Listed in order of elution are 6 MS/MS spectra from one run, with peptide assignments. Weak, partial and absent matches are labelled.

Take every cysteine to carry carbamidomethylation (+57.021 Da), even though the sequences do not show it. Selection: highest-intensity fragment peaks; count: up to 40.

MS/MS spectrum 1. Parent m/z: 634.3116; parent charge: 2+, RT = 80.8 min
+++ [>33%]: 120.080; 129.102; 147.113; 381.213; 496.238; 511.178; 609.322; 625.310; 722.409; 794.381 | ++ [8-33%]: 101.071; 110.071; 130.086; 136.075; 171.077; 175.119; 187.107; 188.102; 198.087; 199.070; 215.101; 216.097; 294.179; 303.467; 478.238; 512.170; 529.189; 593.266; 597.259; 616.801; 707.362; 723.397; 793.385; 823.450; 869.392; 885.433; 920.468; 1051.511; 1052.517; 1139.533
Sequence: QSDNTIIN(deam)SFK
Posterior probability: 99%
Share of listed intensity explained: 64%; Stretches of unproven order: Q1-S2, D3-N4
Interpreted peaks:
| m/z | ion |
|---|---|
| 101.071 | a1 |
| 120.080 | imm F |
| 129.102 | y1-H2O |
| 130.086 | y1-NH3 |
| 147.113 | y1 |
| 188.102 | a2 |
| 198.087 | b2-H2O |
| 199.070 | b2-NH3 |
| 216.097 | b2 |
| 294.179 | y2 |
| 381.213 | y3 |
| 496.238 | y4 |
| 529.189 | b5-NH3 |
| 609.322 | y5 |
| 625.310 | parent-H2O(2+) |
| 722.409 | y6 |
| 823.450 | y7 |
| 869.392 | b8-H2O |
| 920.468 | y8-NH3 |
| 1052.517 | y9 |

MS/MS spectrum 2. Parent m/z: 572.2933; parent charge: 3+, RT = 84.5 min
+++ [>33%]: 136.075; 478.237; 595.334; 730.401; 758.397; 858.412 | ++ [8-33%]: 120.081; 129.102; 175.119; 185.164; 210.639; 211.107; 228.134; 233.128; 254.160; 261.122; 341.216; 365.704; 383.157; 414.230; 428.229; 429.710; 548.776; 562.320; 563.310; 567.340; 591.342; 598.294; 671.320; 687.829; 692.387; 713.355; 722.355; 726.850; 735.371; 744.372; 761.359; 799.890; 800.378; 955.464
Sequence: VQLVGDDLFVTNTKK with a calcium ion in place of two protons (+37.947 Da) (unlocalised)
Posterior probability: 40%
Interpreted peaks:
| m/z | ion |
|---|---|
| 120.081 | imm F |
| 129.102 | y1-H2O |
| 211.107 | b2-NH3 |
| 228.134 | b2 |
| 341.216 | b3 |
| 591.342 | y5 |
| 687.829 | y12(2+) |
| 735.371 | y13-H2O(2+) |
| 744.372 | y13(2+) |
| 799.890 | y14-NH3(2+) |

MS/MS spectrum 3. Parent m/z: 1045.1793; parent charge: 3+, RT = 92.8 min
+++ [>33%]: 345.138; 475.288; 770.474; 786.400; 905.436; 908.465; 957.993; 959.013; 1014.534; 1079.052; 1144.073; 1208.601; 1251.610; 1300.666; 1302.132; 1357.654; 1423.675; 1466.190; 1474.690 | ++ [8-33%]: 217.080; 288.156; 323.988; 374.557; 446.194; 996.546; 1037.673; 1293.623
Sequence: SVTDQTSEEEIVMIRN(deam)GDQETPVVVQTK
Posterior probability: 80%
Interpreted peaks:
| m/z | ion |
|---|---|
| 217.080 | internal TD |
| 288.156 | b3 |
| 345.138 | internal TDQ |
| 475.288 | y4 |
| 770.474 | y7 |
| 786.400 | y14(2+) |
| 908.465 | y16(2+) |
| 957.993 | y17(2+) |
| 1014.534 | y18(2+) |
| 1079.052 | y19(2+) |
| 1251.610 | y22(2+) |
| 1293.623 | y23-NH3(2+) |
| 1300.666 | y12 |
| 1302.132 | y23(2+) |
| 1357.654 | y24-NH3(2+) |
| 1423.675 | y25(2+) |

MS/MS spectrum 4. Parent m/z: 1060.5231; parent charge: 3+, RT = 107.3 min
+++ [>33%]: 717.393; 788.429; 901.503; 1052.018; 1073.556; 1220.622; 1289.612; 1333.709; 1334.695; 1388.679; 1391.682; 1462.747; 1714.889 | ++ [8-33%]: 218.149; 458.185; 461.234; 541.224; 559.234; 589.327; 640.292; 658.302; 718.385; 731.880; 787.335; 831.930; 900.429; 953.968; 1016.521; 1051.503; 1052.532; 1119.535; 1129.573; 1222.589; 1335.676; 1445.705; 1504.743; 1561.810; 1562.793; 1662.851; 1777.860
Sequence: ETTANIGRFEGGTQTNIVCDQVDILAEAR at M+1
Posterior probability: 60%
Interpreted peaks:
| m/z | ion |
|---|---|
| 1119.535 | b10 |
| 1129.573 | y10 |
| 1289.612 | y11 |
| 1388.679 | y12 |

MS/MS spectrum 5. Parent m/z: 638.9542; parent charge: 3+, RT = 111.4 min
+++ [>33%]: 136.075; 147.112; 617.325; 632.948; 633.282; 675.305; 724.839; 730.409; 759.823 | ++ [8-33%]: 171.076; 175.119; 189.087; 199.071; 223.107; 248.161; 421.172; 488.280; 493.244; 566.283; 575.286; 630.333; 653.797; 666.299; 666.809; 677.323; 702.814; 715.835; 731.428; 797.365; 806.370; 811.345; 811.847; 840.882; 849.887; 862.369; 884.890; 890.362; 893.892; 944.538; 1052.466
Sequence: ESSYVTGITLFADGGMTK with a calcium ion in place of two protons (+37.947 Da); the site is not settled
Posterior probability: 40%
Interpreted peaks:
| m/z | ion |
|---|---|
| 136.075 | imm Y |
| 147.112 | y1 |
| 189.087 | a2 |
| 199.071 | b2-H2O |
| 248.161 | y2 |
| 493.244 | y5 |
| 632.948 | parent-H2O(3+) |
| 633.282 | parent-NH3(3+) |
| 666.299 | y13-H2O(2+) |
| 675.305 | y13(2+) |
| 715.835 | y14-H2O(2+) |
| 724.839 | y14(2+) |
| 797.365 | y15-H2O(2+) |
| 806.370 | y15(2+) |
| 840.882 | y16-H2O(2+) |
| 849.887 | y16(2+) |
| 884.890 | y17-NH3(2+) |

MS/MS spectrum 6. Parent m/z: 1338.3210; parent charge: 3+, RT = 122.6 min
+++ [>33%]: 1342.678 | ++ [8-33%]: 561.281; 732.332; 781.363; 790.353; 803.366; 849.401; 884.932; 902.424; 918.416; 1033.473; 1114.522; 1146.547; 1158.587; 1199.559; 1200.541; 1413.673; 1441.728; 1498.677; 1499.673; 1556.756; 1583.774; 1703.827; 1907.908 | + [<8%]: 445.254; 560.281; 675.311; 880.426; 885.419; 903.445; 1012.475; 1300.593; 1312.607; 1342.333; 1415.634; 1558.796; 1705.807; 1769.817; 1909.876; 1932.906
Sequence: HFYINDQPVGELGLNAYTAGFFDVPVIMVAGDDQAAR at M+2
Posterior probability: 95%
Share of listed intensity explained: 73%; Stretches of unproven order: H1-I4, N5-D6, P8-V9, G10-E11, G13-L14, N15-A16, Y17-A19, G20-F21, P25-V26, Q34-R37
Interpreted peaks:
| m/z | ion |
|---|---|
| 445.254 | y4 |
| 560.281 | y5 |
| 561.281 | b4 |
| 675.311 | y6 |
| 732.332 | y7 |
| 790.353 | b6 |
| 803.366 | y8 |
| 884.932 | b16(2+) |
| 885.419 | y9-NH3 |
| 902.424 | y9 |
| 918.416 | b7 |
| 1033.473 | y10 |
| 1114.522 | b9 |
| 1146.547 | y11 |
| 1300.593 | b11 |
| 1342.678 | y13 |
| 1413.673 | b12 |
| 1441.728 | y14 |
| 1556.756 | y15 |
| 1583.774 | b14 |
| 1703.827 | y16 |
| 1907.908 | y18 |
| 1909.876 | b36-H2O(2+) |

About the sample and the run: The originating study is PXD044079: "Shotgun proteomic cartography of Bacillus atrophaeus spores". Sample origin: Bacillus atrophaeus ATCC 9372. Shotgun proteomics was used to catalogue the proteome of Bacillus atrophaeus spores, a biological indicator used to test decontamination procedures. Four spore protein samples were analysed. The sample: strain: ATCC 9372; material: spores; extract: SDS-PAGE single band, trypsin digest. Protease: trypsin. Instrument used: Q Exactive HF.